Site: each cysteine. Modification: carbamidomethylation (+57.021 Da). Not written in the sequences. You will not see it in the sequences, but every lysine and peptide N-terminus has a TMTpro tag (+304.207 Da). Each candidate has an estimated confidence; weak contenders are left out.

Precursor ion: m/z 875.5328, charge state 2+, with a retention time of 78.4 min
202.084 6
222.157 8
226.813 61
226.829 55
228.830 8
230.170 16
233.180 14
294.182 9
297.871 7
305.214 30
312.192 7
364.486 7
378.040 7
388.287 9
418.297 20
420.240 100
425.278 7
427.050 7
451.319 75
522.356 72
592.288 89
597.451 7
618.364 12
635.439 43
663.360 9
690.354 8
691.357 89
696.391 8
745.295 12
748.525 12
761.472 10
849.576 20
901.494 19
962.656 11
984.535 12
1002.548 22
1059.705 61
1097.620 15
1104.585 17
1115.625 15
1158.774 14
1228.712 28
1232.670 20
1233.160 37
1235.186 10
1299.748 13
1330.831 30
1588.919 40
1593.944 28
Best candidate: N(+0.98)GDVPLTIIAK (confidence 99%)
Chemical formula: C67[13C]14H138N14[15N]4O23; Monoisotopic mass: 1749.0533 Da; Explained intensity: 65%; Bond coverage: 9 of 10; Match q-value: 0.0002; Source protein: Predicted permease YjgP/YjgQ family (Bd2471, Q6MKD0); Location: 186-196; Measured neutral mass: 1749.051 Da
Peak assignments:
451.32,y1
522.36,y2
635.44,y3
748.53,y4
849.58,y5
962.66,y6
1059.71,y7
1158.77,y8
1330.83,y10
420.24,b1
592.29,b3
691.36,b4
901.49,b6
1002.55,b7
1115.63,b8
1228.71,b9
1299.75,b10
984.54,b7-H2O
1097.62,b8-H2O
663.36,a4
294.18,internal-PLT-H2O
312.19,internal-PLT
425.28,internal-PLTI
305.21,tag ion

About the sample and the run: Protease used: trypsin. MS instrument: Orbitrap Fusion Lumos.